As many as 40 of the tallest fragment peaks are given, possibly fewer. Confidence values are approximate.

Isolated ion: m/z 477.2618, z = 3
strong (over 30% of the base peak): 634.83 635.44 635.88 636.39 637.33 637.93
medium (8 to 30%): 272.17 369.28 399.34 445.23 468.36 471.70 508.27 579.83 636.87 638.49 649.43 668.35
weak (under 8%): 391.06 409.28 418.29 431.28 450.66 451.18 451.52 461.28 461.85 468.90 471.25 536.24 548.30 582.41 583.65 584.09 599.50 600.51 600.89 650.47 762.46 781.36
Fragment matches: 272.17 -> y2 | 409.28 -> y3 | 461.85 -> b5^2 | 508.27 -> y4 or a2 | 536.24 -> b2 | 579.83 -> b7^2 | 649.43 -> b3 | 650.47 -> b3 isotope | 668.35 -> y5 | 762.46 -> b4 | 781.36 -> y6
Call: (tmtpro)-AC(cam)ILC(cam)VHPR
Probability correct: 0.90
Runners-up: none found
Elemental formula: C55[13C]7H105N17[15N]2O15S2
Error: -1.3 ppm
Intensity explained: 15%
Bond coverage: 6 of 8
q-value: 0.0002
Species: Homo sapiens

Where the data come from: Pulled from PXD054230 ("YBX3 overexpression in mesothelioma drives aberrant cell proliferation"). The sample under study is from Homo sapiens. The study examines changes in RNA-binding proteins in malignant pleural mesothelioma using orthogonal organic phase separation (OOPS). Interfaces (RNA-bound proteins) and inputs (total proteome) of three patient-derived mesothelioma cell lines and healthy primary control cells grown under standard conditions were TMT-multiplexed and analysed, with each deposited result covering all cell lines. Conditions of this sample: material: cultured cells; mixed conditions: mesothelioma patient-derived cell lines 7T, 8T, 13T and healthy primary control cells. Digestion was done with trypsin. The fragmentation method was CID, and the measurements were made on Orbitrap Fusion Lumos. Fragment tolerance: 0.5 m/z.